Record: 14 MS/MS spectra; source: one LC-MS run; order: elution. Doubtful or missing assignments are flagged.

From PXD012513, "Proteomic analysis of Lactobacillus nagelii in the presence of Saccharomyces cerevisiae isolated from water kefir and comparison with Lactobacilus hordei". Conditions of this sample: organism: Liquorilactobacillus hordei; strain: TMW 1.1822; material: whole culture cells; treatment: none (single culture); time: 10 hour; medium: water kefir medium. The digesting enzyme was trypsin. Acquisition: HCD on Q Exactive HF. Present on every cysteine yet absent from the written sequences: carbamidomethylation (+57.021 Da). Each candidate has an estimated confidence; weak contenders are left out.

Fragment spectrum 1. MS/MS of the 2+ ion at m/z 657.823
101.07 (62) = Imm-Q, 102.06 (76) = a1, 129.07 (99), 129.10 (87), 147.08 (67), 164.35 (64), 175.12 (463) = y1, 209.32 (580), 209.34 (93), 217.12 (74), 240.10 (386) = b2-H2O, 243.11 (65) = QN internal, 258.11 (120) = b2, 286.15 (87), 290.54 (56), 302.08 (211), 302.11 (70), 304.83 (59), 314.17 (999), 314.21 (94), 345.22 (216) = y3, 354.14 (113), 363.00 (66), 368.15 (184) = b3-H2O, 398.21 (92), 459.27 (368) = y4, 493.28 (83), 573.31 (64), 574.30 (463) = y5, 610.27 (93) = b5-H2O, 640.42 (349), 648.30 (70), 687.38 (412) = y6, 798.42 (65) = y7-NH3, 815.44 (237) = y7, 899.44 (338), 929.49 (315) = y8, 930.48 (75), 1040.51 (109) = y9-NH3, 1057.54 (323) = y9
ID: EQQNQLDNGIR
Confidence: 99%
Runners-up: none
Molecular formula: C52H87N19O21 | Species: Liquorilactobacillus hordei | Precursor neutral mass: 1313.631 Da | Order not shown by the fragments: E1-Q2, G9-I10

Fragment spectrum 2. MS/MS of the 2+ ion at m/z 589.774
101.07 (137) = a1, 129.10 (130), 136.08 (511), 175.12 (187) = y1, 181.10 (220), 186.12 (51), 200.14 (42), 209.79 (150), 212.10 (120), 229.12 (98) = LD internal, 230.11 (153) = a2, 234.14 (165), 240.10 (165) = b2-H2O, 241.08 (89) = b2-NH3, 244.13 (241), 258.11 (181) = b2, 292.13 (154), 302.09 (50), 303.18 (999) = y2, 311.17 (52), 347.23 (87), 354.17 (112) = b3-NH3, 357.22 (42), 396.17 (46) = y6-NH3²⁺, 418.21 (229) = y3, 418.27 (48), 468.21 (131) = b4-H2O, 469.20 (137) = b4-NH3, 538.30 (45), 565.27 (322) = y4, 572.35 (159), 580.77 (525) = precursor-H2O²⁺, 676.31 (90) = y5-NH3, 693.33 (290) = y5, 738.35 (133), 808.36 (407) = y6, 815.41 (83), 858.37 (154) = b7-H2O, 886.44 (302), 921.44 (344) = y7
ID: QELDQFDQR
Confidence: 99%
Runners-up: none
Molecular formula: C49H75N15O19 | Species: Liquorilactobacillus hordei | Precursor neutral mass: 1177.533 Da | Order not shown by the fragments: Q1-E2

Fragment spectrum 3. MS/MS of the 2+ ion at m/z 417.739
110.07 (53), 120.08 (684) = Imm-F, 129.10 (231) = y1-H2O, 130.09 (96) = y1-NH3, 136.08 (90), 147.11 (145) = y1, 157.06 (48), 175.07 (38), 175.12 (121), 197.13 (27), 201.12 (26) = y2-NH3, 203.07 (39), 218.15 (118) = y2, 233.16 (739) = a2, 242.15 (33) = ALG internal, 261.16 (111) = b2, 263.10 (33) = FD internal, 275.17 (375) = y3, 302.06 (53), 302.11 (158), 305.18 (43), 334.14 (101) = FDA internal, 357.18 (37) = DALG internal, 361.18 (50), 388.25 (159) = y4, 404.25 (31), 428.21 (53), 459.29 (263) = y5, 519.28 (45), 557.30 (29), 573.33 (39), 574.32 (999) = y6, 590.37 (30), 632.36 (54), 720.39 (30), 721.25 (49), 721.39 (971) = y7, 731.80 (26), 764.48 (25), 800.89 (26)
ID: IFDALGAK
Confidence: 99%
Runners-up: none
Molecular formula: C39H63N9O11 | Species: Liquorilactobacillus hordei | Precursor neutral mass: 833.463 Da | Order not shown by the fragments: none

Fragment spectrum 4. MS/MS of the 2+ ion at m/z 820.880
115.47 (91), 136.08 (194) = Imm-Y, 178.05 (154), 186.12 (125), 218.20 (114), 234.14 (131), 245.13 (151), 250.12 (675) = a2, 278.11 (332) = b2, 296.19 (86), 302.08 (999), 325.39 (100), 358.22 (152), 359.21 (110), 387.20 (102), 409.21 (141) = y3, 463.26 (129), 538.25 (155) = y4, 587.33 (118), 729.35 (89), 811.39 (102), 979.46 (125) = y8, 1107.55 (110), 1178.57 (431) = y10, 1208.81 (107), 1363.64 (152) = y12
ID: NYGQAQNVEVEFDK
Confidence: 90%
Runners-up: none
Molecular formula: C71H105N19O26 | Species: Liquorilactobacillus hordei | Precursor neutral mass: 1639.745 Da | Order not shown by the fragments: N1-Y2, G3-Q4, A5-Q6, N7-V10, F12-K14

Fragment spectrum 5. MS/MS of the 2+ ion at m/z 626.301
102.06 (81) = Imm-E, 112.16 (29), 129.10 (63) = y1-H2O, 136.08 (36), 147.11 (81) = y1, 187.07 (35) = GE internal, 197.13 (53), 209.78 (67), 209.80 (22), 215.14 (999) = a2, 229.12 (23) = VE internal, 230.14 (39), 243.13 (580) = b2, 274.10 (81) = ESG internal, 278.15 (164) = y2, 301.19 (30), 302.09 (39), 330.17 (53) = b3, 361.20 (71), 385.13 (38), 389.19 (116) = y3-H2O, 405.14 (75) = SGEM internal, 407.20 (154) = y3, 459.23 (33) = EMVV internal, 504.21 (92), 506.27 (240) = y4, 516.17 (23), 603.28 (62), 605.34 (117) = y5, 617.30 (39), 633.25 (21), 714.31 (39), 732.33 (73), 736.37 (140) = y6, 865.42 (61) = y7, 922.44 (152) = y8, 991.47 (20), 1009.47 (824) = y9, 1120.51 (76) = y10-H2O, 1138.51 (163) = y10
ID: LESGEMVVEMK
Confidence: 99%
Runners-up: none
Molecular formula: C52H90N12O19S2 | Species: Liquorilactobacillus hordei | Precursor neutral mass: 1250.587 Da | Order not shown by the fragments: none

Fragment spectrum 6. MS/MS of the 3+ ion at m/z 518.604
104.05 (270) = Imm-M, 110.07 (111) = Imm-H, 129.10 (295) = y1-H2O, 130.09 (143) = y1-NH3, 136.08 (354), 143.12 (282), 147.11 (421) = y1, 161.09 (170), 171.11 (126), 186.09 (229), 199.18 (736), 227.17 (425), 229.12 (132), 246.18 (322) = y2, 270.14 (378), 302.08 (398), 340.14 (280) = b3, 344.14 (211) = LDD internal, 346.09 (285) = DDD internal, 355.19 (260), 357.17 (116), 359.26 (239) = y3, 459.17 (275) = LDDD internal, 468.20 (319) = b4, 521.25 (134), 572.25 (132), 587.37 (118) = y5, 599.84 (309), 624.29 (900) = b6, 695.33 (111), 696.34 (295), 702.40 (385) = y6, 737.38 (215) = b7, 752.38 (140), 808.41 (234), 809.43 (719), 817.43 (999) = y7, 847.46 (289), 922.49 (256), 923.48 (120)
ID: MAHQVGLDDDLLVK
Confidence: 99%
Runners-up: none
Molecular formula: C67H112N18O22S | Species: Liquorilactobacillus hordei | Precursor neutral mass: 1552.790 Da | Order not shown by the fragments: M1-H3, V5-G6, D10-L11

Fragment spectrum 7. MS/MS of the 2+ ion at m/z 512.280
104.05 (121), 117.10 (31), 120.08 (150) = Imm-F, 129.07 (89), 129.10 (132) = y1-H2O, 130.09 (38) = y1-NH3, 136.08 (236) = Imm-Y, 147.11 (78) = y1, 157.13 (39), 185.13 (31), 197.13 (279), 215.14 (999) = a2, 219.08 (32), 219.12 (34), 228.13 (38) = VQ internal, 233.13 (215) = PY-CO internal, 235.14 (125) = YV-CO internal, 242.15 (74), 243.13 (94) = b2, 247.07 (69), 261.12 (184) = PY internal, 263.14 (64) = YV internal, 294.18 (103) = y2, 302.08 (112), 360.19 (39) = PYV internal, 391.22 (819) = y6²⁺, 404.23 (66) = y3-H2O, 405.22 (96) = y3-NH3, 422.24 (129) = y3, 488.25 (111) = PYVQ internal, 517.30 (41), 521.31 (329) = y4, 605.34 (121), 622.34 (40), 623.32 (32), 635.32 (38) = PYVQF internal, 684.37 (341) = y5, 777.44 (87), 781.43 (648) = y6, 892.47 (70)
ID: EIPYVQFK
Confidence: 99%
Runners-up: none
Molecular formula: C50H74N10O13 | Species: Liquorilactobacillus hordei | Precursor neutral mass: 1022.545 Da | Order not shown by the fragments: E1-I2

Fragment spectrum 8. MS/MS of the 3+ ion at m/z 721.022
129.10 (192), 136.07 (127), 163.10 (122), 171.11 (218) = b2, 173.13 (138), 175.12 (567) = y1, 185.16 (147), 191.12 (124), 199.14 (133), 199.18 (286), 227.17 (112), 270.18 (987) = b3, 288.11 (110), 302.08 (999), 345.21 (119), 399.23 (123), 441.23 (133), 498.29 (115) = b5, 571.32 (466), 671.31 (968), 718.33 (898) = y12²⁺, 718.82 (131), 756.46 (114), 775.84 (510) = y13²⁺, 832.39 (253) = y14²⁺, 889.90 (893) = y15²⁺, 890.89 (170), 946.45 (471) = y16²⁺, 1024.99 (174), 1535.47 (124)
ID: IGVLDIDSPNENRFTEADR
Confidence: 90%
Runners-up: none
Molecular formula: C91H145N27O34 | Species: Liquorilactobacillus hordei | Precursor neutral mass: 2160.044 Da | Order not shown by the fragments: I1-G2, S8-D18

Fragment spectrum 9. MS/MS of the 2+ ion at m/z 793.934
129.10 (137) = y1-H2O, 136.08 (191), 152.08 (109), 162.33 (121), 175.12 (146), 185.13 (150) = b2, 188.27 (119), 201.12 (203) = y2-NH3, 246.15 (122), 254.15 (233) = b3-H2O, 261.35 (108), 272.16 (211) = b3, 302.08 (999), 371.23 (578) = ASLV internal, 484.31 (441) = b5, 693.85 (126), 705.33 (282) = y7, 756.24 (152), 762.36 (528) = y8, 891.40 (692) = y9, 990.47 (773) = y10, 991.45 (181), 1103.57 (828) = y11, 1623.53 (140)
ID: IASLVLVEGADEATAK
Confidence: 90%
Runners-up: none
Molecular formula: C69H119N17O25 | Species: Liquorilactobacillus hordei | Precursor neutral mass: 1585.853 Da | Order not shown by the fragments: I1-A2, L4-V5, A10-K16

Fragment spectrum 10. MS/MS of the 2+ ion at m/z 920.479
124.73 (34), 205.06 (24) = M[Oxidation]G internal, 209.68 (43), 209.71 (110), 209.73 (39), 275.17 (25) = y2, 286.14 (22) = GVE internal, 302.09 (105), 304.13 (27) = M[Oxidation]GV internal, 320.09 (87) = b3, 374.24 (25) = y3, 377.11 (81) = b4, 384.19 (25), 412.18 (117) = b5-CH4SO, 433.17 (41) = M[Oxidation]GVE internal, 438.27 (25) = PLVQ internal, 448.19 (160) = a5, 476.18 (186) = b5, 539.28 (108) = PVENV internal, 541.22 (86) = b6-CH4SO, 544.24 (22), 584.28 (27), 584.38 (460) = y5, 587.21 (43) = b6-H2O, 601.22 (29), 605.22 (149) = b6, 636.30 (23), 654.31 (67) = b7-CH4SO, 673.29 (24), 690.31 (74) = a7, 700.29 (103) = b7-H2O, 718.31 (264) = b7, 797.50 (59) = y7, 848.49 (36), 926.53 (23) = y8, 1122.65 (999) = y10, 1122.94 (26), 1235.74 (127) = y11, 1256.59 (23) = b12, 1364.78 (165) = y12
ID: GDM[Oxidation]GVEIPVENVPLVQK
Confidence: 99%
Runners-up: none
Molecular formula: C80H134N20O27S | Species: Liquorilactobacillus hordei | Precursor neutral mass: 1838.943 Da | Order not shown by the fragments: G1-M3, P8-V9, N11-V12, P13-L14, Q16-K17

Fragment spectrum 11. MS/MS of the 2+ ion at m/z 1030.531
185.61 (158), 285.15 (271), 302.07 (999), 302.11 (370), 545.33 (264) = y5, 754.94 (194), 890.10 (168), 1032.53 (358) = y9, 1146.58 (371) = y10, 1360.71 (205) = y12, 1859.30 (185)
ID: LDEAGTLTLNPQDFPSLTK
Confidence: 60%
Runners-up: none
Precursor neutral mass: 2059.047 Da

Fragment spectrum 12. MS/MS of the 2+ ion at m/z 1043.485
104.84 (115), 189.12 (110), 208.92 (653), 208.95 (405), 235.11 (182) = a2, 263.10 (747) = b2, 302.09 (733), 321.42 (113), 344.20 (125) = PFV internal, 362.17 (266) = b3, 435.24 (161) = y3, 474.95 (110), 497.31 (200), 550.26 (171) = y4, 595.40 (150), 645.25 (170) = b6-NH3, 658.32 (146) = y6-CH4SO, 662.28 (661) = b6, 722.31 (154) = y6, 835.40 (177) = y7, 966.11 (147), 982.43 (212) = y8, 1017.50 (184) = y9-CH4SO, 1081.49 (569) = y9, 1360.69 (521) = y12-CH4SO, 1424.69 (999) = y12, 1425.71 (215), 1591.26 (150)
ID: DFVGNEPFVVM[Oxidation]LGDDLM[Oxidation]R
Confidence: 99%
Runners-up: none
Molecular formula: C91H140N22O30S2 | Precursor neutral mass: 2084.955 Da | Order not shown by the fragments: D1-F2, G4-E6, P7-V9, G13-D14, L16-R18

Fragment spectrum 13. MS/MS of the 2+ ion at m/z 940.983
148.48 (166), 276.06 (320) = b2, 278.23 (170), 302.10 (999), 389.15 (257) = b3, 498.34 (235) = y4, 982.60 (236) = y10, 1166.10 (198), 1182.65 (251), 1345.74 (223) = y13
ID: CDLFYEASVAGGIPILR
Confidence: 90%
Runners-up: none
Molecular formula: C85H133N21O25S | Precursor neutral mass: 1879.951 Da | Order not shown by the fragments: C1-D2, Y5-A7, S8-I13, P14-R17

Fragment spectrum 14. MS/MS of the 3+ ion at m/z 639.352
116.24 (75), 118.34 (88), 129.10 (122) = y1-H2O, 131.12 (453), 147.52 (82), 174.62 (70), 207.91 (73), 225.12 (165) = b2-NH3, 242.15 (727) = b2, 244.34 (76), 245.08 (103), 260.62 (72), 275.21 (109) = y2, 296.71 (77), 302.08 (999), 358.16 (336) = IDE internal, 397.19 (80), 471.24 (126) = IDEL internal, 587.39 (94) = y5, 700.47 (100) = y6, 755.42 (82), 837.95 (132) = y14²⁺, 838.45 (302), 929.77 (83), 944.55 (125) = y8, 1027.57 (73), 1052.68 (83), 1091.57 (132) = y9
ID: LQIDELLM[Oxidation]DELAQIKK
Confidence: 90%
Runners-up: none
Molecular formula: C84H146N20O28S | Species: Liquorilactobacillus hordei | Precursor neutral mass: 1915.034 Da | Order not shown by the fragments: L1-Q2, I3-L7, D9-E10, A12-I14